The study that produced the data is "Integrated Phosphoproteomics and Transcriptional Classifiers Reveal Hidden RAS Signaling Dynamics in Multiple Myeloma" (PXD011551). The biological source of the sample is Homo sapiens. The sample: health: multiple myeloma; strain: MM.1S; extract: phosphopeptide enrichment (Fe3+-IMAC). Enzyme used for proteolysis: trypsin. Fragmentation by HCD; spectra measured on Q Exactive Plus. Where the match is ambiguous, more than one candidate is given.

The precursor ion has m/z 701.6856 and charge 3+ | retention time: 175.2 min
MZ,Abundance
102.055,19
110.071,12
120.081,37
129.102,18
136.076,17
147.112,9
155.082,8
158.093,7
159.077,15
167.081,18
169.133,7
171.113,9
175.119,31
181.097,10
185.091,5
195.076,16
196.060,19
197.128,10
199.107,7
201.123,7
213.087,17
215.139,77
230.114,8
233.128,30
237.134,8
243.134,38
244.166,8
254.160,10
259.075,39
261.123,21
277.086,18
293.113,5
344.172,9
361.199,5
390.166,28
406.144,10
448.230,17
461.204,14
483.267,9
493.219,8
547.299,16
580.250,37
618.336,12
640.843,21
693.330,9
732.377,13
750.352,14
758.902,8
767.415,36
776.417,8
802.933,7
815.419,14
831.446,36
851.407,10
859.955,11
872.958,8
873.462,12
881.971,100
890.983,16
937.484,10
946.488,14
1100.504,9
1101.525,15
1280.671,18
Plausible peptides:
1. LETGAPRPPATVT[+79.9663]NAVSWR, probability 80%
2. LETGAPRPPAT[+79.9663]VTNAVSWR, probability 20%
Same sequence; the site is what is uncertain.
Organism: Homo sapiens
Precursor neutral mass: 2102.035 Da
Peak assignments for the first candidate: 881.971 y17-H3PO4++, 215.139 a2, 243.134 b2, 831.446 y16-H3PO4++, 767.415 y14-H3PO4++, 175.119 y1, 640.843 y12-H3PO4++, 102.055 imm(E), 1280.671 y12-H3PO4, 448.230 y3, 547.299 y4, 159.077 internal TG, 946.488 y18-H3PO4++, 815.419 y7-H3PO4, 732.377 y6, 618.336 y5, 254.160 internal PR, 344.172 y2-NH3, 171.113 internal AV, 230.114 internal TGA, 201.123 internal TV, 802.933 y15-H3PO4++, 158.093 y1-NH3, 361.199 y2